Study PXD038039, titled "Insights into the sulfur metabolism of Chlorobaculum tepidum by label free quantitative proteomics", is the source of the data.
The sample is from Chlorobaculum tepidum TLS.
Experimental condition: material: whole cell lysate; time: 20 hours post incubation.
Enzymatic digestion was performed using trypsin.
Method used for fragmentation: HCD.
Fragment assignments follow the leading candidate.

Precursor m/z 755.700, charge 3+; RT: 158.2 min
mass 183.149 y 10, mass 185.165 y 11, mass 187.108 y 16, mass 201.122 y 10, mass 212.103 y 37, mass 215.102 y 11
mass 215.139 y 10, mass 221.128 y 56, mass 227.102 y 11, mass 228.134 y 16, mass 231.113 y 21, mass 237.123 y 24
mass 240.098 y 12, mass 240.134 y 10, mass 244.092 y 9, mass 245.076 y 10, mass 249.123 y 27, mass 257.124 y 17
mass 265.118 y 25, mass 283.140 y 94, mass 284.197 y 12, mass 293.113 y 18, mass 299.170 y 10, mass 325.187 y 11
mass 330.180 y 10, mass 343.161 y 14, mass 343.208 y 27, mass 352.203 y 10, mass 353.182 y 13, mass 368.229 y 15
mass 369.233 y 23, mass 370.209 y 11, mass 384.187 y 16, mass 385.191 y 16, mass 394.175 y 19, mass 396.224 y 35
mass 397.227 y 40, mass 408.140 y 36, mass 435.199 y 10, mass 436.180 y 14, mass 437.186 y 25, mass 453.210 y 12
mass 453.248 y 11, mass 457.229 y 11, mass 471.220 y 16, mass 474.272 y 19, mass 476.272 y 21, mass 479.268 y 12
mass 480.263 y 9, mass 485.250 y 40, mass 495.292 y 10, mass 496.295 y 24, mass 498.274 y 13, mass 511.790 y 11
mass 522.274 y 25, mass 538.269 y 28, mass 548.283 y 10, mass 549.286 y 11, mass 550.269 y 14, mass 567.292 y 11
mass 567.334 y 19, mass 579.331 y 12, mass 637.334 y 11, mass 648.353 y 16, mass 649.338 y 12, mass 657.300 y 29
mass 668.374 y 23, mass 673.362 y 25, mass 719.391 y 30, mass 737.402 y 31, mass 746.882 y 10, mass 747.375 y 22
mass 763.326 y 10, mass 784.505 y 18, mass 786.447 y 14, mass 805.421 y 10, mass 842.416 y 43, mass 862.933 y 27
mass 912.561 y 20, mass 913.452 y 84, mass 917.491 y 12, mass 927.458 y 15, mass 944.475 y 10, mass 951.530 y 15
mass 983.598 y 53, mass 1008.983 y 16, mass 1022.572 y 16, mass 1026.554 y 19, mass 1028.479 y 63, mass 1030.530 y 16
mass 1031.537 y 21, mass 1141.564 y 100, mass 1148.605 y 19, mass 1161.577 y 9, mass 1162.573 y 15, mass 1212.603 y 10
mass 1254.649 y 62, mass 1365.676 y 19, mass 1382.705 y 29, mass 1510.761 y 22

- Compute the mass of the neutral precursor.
  2264.078 Da, where the mass equals 3 times (m/z − 1.00728).

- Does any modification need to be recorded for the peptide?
  No modification to report.

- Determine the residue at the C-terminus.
  It is arginine (R).

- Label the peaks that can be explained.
  y3 +YFR = 485.250 | y5 +GD = 657.300 | y7 +GK = 842.416 | y8 +A = 913.452 | y8^2+ = 457.229 | y9 +D = 1028.479 | y10 +L = 1141.564 | y11 +I = 1254.649 | y12 +Q = 1382.705 | y13 +Q = 1510.761 | y14^2+ +V = 805.421 | y15^2+ +D = 862.933 | y16^2+ +E = 927.458 | y17^2+ +Y = 1008.983 | b2 +FT = 249.123 | y12-17 = 1365.676 | y13-18^2+ = 746.882 | y13-17^2+ = 747.375 | b2-18 = 231.113 | b3-18 = 394.175 | a2 = 221.128 | a3 = 384.187 | internal DAG = 244.092 | internal DVQ = 343.161 | internal QQI = 370.209 | internal YED = 408.140 | internal DVQQ = 471.220

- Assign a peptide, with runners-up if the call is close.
  FTYEDVQQILDAGKGDYFR 99%
Another precursor seems to contribute: RANISPLGAAAFAGSTLPLDPAR [z=3] - y3 = 343.208 | y6 = 668.374 | b11 = 1022.572 | y10 = 1026.554